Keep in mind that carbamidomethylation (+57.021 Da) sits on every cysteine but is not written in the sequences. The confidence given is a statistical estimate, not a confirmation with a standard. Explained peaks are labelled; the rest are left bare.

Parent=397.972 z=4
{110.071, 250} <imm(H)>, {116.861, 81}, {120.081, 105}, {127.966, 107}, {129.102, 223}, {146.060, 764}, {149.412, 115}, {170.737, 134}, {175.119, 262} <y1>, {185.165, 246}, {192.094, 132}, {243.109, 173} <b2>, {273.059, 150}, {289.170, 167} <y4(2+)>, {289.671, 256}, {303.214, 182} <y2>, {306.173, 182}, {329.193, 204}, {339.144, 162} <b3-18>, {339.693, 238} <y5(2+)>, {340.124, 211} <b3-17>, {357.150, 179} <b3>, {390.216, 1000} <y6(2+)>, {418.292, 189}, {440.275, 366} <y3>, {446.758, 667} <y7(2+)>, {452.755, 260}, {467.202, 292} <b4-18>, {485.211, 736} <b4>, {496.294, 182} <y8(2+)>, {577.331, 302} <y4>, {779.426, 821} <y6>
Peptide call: QNNQIVITTHHKR
Estimated probability: 0.99
Elemental formula: C67H113N25O20 | Matched intensity: 66% | Bonds covered: 11 of 12 | From protein: Endonuclease MutS2 (mutS2, Q9ZLL4) | Location: 437-449 | Taxon: Helicobacter pylori | Precursor neutral mass: 1587.859 Da | Order not fixed by the main ion series: Q1-N2

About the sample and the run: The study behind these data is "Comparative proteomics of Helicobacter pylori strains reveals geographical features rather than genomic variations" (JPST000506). Conditions of this sample: organism: Helicobacter pylori. Digested with trypsin.